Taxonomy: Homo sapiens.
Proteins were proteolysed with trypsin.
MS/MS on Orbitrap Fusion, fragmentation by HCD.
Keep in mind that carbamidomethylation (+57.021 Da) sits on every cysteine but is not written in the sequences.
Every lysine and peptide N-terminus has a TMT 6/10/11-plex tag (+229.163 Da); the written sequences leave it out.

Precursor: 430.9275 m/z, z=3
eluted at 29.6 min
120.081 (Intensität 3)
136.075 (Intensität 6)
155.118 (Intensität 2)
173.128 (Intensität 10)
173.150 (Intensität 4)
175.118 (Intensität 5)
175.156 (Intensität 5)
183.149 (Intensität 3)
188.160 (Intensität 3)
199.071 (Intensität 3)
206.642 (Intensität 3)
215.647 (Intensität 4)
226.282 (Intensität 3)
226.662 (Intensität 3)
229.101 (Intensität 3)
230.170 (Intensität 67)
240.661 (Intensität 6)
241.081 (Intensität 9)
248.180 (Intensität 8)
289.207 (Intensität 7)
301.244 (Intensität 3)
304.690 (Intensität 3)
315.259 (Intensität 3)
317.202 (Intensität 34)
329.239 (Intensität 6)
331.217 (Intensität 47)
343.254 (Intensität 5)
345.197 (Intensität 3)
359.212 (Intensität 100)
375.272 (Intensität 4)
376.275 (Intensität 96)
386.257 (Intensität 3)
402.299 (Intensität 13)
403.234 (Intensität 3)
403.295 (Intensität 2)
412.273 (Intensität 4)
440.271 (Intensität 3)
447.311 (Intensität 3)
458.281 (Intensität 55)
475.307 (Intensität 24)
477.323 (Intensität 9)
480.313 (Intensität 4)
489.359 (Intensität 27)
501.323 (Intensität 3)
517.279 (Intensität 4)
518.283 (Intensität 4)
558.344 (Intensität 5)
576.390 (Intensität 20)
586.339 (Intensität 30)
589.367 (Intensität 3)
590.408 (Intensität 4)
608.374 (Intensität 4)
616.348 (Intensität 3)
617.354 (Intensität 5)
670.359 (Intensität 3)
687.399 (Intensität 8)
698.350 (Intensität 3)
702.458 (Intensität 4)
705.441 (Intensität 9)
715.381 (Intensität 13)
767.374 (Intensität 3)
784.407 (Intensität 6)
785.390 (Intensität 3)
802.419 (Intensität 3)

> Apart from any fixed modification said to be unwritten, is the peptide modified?
No, nothing to report.

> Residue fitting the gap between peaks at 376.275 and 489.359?
A residue mass of 113.084, that of leucine or isoleucine (L/I), matches the observed gap of 113.084.

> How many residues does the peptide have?
The peptide is 7 residues long.

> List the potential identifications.
EVQESLK (99%)

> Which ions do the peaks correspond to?
230.170 -> intact tag | 331.217 -> a1 | 359.212 -> b1 | 376.275 -> y1 | 440.271 -> b2-H2O | 458.281 -> b2 | 489.359 -> y2 | 558.344 -> a3 | 576.390 -> y3 | 586.339 -> b3 | 698.350 -> b4-NH3 | 715.381 -> b4 | 784.407 -> b5-H2O | 785.390 -> b5-NH3 | 802.419 -> b5

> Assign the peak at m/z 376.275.
The peak at m/z 376.275 comes from y1, that is, the last residue (K), charge 1+.

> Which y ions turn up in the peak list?
y1, y2 and y3.

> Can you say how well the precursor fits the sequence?
That is an error of +0.8 ppm, since the calculated m/z is 430.9272.

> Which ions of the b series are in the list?
b1, b2, b3, b4 and b5.